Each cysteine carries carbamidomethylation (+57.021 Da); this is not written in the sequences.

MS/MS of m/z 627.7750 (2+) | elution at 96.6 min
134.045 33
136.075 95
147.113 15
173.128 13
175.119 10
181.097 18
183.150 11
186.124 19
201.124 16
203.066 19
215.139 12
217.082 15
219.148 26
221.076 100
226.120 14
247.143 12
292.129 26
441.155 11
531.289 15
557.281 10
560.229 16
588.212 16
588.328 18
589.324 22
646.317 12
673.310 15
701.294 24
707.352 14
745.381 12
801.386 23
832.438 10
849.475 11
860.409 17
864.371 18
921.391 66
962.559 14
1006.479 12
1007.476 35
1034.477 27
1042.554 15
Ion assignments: 134.045 y1 | 136.075 Y immonium | 173.128 internal-LS-CO | 201.124 internal-LS | 203.066 y2-H2O | 221.076 y2 | 441.155 b4 | 864.371 b7 | 921.391 b8 | 1006.479 a9 | 1034.477 b9
Sequence: GMDHFLYGLSD
Probability: 99%
Mods: none
Molecular formula: C56H79N13O18S
Cleavage: one end was not made by the enzyme
Stretches of unproven order: G1-H4, F5-Y7

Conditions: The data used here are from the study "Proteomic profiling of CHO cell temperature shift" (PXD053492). The sample was obtained from Cricetulus griseus. Sample details: strain: CHO-K1 (monoclonal antibody producing); material: cells; medium: SFM-II; treatment: 37 °C (no shift). The protease here was trypsin. Instrument: Orbitrap Eclipse; fragmentation: HCD.